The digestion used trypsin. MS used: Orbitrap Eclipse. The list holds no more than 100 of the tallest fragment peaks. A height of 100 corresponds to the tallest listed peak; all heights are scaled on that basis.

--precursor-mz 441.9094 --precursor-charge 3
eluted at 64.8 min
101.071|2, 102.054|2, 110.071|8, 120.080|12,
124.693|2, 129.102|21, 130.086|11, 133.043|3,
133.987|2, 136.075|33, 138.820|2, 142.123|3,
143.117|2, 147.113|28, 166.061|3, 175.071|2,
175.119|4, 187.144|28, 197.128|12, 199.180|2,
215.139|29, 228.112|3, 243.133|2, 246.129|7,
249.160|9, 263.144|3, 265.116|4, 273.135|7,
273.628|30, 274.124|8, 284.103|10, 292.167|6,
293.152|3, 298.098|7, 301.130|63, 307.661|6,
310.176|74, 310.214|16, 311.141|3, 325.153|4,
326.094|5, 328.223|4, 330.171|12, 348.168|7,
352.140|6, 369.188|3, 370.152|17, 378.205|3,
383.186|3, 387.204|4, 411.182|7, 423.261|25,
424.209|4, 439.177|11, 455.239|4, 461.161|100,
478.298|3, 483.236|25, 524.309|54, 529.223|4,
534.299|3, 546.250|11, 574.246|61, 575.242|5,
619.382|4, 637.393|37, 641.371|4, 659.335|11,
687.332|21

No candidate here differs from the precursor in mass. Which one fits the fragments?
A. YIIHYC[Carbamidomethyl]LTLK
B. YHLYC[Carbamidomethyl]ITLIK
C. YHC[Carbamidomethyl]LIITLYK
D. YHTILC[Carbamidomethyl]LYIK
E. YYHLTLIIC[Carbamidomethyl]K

YHC[Carbamidomethyl]LIITLYK, listed as C. How many b and y ions does each candidate match? 1 for A, 3 for B, 9 for C, 3 for D and 1 for E.

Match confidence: 99%
Marked peaks:
147.113,y1 +K
310.176,y2 +Y
423.261,y3 +L
524.309,y4 +T
637.393,y5 +I
301.130,b2 +YH
461.161,b3 +C[Carbamidomethyl]
574.246,b4 +L
687.332,b5 +I
129.102,y1-H2O
130.086,y1-NH3
292.167,y2-H2O
293.152,y2-NH3
619.382,y5-H2O
273.135,a2
546.250,a4
659.335,a5
187.144,IT-CO internal
197.128,IT-H2O internal
215.139,IT internal
246.129,C[Carbamidomethyl]L-CO internal
274.124,C[Carbamidomethyl]L internal
298.098,HC[Carbamidomethyl] internal
310.214,IIT-H2O internal
328.223,IIT internal
378.205,TLY internal
387.204,C[Carbamidomethyl]LI internal
411.182,HC[Carbamidomethyl]L internal
110.071,immonium H
133.043,immonium C(cam)
136.075,immonium Y